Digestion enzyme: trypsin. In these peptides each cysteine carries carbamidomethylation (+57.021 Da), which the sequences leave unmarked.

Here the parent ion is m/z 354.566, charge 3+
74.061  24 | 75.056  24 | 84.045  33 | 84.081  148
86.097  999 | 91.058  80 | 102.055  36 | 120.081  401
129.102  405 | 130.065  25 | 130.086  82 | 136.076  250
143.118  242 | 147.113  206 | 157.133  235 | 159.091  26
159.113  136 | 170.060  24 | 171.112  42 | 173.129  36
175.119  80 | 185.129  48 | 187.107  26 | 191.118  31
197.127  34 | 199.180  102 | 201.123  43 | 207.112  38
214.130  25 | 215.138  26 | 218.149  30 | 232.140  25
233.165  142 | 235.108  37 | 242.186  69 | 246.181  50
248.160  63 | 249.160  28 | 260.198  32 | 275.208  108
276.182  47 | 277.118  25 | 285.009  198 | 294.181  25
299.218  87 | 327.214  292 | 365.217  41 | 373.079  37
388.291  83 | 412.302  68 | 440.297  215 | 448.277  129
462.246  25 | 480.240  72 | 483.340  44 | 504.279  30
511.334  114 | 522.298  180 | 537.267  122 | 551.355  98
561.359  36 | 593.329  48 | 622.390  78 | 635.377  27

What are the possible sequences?
1. RGLLAYLKK - 0.99

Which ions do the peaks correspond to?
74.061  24 y1(2+) | 75.056  24 ? | 84.045  33 ? | 84.081  148 K-NH3 immonium
86.097  999 L/I immonium | 91.058  80 ? | 102.055  36 ? | 120.081  401 ?
129.102  405 y1-H2O | 130.065  25 ? | 130.086  82 y1-NH3 | 136.076  250 Y immonium
143.118  242 internal GL-CO | 147.113  206 y1 | 157.133  235 internal LA-CO | 159.091  26 ?
159.113  136 ? | 170.060  24 ? | 171.112  42 internal GL | 173.129  36 ?
175.119  80 ? | 185.129  48 internal LA | 187.107  26 ? | 191.118  31 ?
197.127  34 ? | 199.180  102 ? | 201.123  43 ? | 207.112  38 internal AY-CO
214.130  25 b2 | 215.138  26 ? | 218.149  30 ? | 232.140  25 ?
233.165  142 ? | 235.108  37 internal AY | 242.186  69 internal LK | 246.181  50 ?
248.160  63 ? | 249.160  28 ? | 260.198  32 ? | 275.208  108 y2
276.182  47 y4(2+) | 277.118  25 ? | 285.009  198 ? | 294.181  25 ?
299.218  87 a3 | 327.214  292 b3 | 365.217  41 ? | 373.079  37 ?
388.291  83 y3 | 412.302  68 a4 | 440.297  215 b4 | 448.277  129 ?
462.246  25 ? | 480.240  72 ? | 483.340  44 a5 | 504.279  30 ?
511.334  114 b5 | 522.298  180 ? | 537.267  122 ? | 551.355  98 y4
561.359  36 ? | 593.329  48 ? | 622.390  78 y5 | 635.377  27 ?

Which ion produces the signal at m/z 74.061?
The m/z 74.061 peak is y1(2+), meaning the last residue (K), charge 2+.

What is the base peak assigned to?
Identity of m/z 86.097: L/I immonium - the immonium ion of leucine or isoleucine.

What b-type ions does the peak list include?
b2, b3, b4 and b5.